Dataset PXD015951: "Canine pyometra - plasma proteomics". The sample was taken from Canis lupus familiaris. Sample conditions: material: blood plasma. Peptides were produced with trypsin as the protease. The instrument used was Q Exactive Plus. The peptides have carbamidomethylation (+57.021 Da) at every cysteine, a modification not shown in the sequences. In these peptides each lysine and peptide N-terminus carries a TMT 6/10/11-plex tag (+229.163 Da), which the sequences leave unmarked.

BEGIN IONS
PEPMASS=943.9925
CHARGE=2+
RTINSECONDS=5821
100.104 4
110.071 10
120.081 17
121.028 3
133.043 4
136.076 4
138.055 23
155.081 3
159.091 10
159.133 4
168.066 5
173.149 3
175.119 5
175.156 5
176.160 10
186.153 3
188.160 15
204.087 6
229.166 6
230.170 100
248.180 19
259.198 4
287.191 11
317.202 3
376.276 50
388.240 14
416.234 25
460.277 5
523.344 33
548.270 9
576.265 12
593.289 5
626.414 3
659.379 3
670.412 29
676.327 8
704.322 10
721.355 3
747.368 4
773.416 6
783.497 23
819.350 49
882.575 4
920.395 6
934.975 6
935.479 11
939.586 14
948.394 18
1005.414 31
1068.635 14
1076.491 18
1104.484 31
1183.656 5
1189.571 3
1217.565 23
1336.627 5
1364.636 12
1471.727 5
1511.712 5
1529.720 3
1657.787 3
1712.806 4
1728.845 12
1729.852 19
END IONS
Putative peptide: GECQDEGVLFFK, 99%
Modifications: only the fixed ones | Chemical formula: C79[13C]8H133N17[15N]2O25S | Calculated mass: 1885.9650 Da | Explained intensity: 72% | Neutral mass: 1885.970 Da
Labelled peaks: y1 (376.276), y2 (523.344), y3 (670.412), y4 (783.497), y6 (939.586), y7 (1068.635), y8 (1183.656), b1 (287.191), b2 (416.234), b3 (576.265), b4 (704.322), b5 (819.350), b6 (948.394), b7 (1005.414), b8 (1104.484), b9 (1217.565), b10 (1364.636), b11 (1511.712), a1 (259.198), a2 (388.240), a3 (548.270), a4 (676.327), a6 (920.395), a8 (1076.491), a9 (1189.571), p-17^2 (935.479), imm F (120.081), imm C(cam) (133.043), intact tag (230.170)